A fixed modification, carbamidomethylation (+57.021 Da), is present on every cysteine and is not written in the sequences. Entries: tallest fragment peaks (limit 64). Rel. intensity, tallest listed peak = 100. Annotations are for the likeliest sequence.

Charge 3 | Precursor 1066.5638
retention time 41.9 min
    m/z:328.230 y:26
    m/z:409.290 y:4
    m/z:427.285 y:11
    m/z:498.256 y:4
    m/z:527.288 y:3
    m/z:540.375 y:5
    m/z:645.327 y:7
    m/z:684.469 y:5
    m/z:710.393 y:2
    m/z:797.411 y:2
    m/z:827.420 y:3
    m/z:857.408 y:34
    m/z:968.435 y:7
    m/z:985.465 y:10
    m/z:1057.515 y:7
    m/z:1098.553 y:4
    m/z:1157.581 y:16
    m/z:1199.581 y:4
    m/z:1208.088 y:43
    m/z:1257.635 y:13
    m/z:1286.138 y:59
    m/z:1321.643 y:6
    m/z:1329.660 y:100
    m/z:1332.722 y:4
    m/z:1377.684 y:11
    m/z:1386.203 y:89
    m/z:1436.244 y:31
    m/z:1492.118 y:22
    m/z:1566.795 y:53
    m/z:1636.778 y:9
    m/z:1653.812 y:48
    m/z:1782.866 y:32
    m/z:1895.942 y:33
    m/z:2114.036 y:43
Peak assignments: 498.256 (y4) | 645.327 (y5) | 857.408 (y7) | 985.465 (y8) | 1098.553 (y9) | 1566.795 (y13) | 1653.812 (y14) | 827.420 (y14^2+) | 1782.866 (y15) | 1895.942 (y16) | 2114.036 (y18) | 1057.515 (y18^2+) | 1157.581 (y20^2+) | 1208.088 (y21^2+) | 1257.635 (y22^2+) | 1286.138 (y23^2+) | 1329.660 (y24^2+) | 1386.203 (y25^2+) | 328.230 (b3) | 427.285 (b4) | 540.375 (b5) | 968.435 (y8-NH3) | 1636.778 (y14-NH3) | 1199.581 (y21-NH3^2+) | 1377.684 (y25-NH3^2+) | 409.290 (b4-H2O)
Proposed peptide: TLLVLSGVTSISMLESPENKIQPDFYTSK (99%)
Modified residues: none
Calculated monoisotopic mass: 3196.6577 Da
Share of listed intensity explained: 90%
Bonds covered: 17 of 28

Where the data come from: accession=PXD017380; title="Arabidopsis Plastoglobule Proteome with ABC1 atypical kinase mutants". The sample was taken from Arabidopsis thaliana. Digested with trypsin. Spectra were acquired on Q Exactive.